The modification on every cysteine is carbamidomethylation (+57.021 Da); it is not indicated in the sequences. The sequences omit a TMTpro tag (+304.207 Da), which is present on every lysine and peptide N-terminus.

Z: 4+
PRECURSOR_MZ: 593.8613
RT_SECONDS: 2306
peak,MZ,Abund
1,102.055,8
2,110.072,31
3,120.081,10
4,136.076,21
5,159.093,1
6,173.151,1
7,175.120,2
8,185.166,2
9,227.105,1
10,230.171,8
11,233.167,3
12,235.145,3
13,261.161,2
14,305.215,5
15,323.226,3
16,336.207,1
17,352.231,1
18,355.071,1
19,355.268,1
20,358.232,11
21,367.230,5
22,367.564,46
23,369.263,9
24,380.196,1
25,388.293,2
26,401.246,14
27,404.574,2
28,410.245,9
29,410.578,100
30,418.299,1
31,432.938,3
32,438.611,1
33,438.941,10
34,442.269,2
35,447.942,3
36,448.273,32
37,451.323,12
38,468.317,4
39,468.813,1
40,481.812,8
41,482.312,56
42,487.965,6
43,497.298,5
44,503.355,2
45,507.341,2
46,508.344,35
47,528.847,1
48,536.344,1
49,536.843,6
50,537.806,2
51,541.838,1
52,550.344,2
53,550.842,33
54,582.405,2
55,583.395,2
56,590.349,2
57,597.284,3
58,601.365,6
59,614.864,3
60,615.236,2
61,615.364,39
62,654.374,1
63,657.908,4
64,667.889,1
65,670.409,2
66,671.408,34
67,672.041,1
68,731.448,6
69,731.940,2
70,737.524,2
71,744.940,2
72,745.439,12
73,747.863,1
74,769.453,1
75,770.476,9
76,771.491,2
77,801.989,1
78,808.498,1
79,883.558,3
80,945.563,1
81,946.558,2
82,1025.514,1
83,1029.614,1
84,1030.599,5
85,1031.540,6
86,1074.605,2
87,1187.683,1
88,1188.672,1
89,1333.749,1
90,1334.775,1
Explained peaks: {"102.055": "Imm-E", "110.072": "Imm-H", "120.081": "Imm-F", "136.076": "Imm-Y", "227.105": "internal-PE", "233.167": "internal-LF-CO", "261.161": "internal-LF", "305.215": "cleaved tag", "336.207": "y3^2", "367.564": "b4^3", "369.263": "b1^2", "380.196": "internal-HEL", "410.578": "b5^3", "448.273": "b6^3", "451.323": "y1", "482.312": "b3^2", "497.298": "b7^3", "508.344": "y2", "541.838": "b4-H2O^2", "550.842": "b4^2", "615.364": "b5^2", "671.408": "y3", "737.524": "b1", "745.439": "b7^2", "770.476": "y4", "801.989": "b8^2", "883.558": "y5"}
Candidate: KPEHELFLVYGK - 0.99
Precursor error: +3.2 ppm; Explained intensity: 73%; Bonds covered: 10 of 11; Neutral mass: 2371.416 Da

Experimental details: Organism: Mus musculus. Sample details: material: medial prefrontal cortex. The enzyme used for digestion was trypsin. The data come from Orbitrap Fusion Lumos.